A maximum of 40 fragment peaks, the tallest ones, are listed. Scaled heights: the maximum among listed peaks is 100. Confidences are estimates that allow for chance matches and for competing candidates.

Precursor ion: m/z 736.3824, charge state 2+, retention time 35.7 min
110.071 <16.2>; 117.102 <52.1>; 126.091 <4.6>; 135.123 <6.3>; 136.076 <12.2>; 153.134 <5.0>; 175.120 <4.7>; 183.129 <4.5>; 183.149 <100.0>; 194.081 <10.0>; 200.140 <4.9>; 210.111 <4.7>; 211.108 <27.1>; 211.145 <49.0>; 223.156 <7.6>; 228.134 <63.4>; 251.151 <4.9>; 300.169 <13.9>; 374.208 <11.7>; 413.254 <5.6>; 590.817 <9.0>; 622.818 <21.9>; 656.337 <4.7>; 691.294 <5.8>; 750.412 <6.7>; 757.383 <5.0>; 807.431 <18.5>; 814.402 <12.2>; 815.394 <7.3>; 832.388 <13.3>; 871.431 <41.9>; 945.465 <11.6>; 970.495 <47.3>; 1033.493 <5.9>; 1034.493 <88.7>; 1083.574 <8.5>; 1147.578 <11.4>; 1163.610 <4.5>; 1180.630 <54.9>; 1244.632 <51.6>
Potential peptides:
* VQPIYGGTNEIM[Oxidation]K[Label:13C(6)] (confidence 0.99)
Mods: oxidation on M12 and a heavy SILAC label on K13
Chemical formula: C58[13C]6H104N16O21S
Calculated monoisotopic mass: 1470.7484 Da
Precursor mass error: +1.3 ppm
Matched intensity: 81%
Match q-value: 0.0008
Species: Mus musculus
Neutral mass: 1470.750 Da
Explained peaks: 135.12: y1-18 | 136.08: immonium Y | 153.13: y1 | 183.15: int(PI-28) | 200.14: a2 | 211.11: b2-17 | 211.15: int(PI) | 228.13: b2 | 300.17: y2 | 374.21: int(PIY) | 413.25: y3 | 590.82: y11-64^2 | 622.82: y11^2 | 656.34: y5 | 750.41: y7-64 | 757.38: y6 | 807.43: y8-64 | 814.40: y7 | 871.43: y8 | 970.50: y9-64 | 1034.49: y9 | 1083.57: y10-64 | 1147.58: y10 | 1180.63: y11-64 | 1244.63: y11

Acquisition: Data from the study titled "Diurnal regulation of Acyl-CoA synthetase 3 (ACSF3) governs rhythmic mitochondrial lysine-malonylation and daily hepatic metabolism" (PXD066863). Biological source: Mus musculus. The sample: material: liver; genotype: Acsf3 knockdown (sh-Acsf3); time: 21 hour; extract: anti-malonyl-lysine antibody enrichment; spike-in: heavy SILAC liver reference mix. The peptides come from proteins digested with trypsin. Measured on Orbitrap Exploris 480 (HCD).